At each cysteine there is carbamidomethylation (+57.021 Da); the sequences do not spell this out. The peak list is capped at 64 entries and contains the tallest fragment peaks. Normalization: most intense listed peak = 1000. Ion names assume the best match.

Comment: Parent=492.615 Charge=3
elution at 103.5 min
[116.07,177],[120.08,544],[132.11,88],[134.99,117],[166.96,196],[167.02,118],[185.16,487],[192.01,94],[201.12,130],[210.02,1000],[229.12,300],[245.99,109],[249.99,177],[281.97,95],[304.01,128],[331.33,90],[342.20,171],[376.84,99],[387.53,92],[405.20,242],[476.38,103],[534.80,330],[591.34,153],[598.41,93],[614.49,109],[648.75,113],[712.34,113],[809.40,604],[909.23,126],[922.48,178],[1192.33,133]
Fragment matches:
y6 712.34
y7 809.40
y7++ 405.20
y8 922.48
a2 185.16
int IDL 342.20
Proposed peptide: VIDLILPYCKGGK - fairly high
Explained intensity: 28%
Cleavages seen: 3 of 12
Residues whose order the peaks leave open: V1-I5, Y8-K13

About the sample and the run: Organisms in this study: Leishmania tarentolae and Trypanosoma cruzi cruzi. The digest was prepared with trypsin. Spectrometer: Q Exactive.